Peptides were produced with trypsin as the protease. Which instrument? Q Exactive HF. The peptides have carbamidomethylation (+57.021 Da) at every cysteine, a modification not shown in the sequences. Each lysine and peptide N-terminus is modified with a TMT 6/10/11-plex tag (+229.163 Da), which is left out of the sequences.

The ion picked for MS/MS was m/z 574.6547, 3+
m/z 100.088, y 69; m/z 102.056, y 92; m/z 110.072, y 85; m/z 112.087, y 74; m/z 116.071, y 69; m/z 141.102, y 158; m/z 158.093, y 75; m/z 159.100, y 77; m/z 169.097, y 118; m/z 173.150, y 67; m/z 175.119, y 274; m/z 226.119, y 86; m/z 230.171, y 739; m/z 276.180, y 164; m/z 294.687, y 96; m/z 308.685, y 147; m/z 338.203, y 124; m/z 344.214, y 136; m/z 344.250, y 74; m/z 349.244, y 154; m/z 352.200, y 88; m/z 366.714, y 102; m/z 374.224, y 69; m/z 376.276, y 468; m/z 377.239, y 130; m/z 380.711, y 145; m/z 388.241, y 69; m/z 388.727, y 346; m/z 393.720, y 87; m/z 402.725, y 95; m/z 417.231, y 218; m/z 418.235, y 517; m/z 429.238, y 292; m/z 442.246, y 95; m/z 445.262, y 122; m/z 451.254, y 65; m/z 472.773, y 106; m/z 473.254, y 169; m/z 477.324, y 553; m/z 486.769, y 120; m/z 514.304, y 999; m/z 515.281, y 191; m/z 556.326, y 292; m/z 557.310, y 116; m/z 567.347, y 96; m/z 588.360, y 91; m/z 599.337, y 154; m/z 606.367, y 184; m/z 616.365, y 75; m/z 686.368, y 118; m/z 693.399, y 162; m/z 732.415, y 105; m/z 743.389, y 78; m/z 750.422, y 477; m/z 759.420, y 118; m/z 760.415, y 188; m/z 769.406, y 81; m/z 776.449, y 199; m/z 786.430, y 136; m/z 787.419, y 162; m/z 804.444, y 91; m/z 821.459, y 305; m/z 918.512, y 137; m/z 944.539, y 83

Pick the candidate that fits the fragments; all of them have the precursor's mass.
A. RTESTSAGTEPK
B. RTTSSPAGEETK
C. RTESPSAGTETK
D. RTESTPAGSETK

Candidate D: RTESTPAGSETK. Totals of matched b and y ions: 7 for A, 6 for B, 7 for C and 15 for D.

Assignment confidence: 99%
Assignments: 376.276 = y1 | 477.324 = y2 | 606.367 = y3 | 693.399 = y4 | 750.422 = y5 | 821.459 = y6 | 918.512 = y7 | 616.365 = b3 | 308.685 = b3++ | 352.200 = b4++ | 804.444 = b5 | 402.725 = b5++ | 451.254 = b6++ | 486.769 = b7++ | 515.281 = b8++ | 588.360 = y3-H2O | 732.415 = y5-H2O | 599.337 = b3-NH3 | 686.368 = b4-NH3 | 786.430 = b5-H2O | 787.419 = b5-NH3 | 393.720 = b5-H2O++ | 442.246 = b6-H2O++ | 776.449 = a5 | 226.119 = int(PAG) | 102.056 = immonium E | 112.087 = immonium R-NH3 | 230.171 = intact tag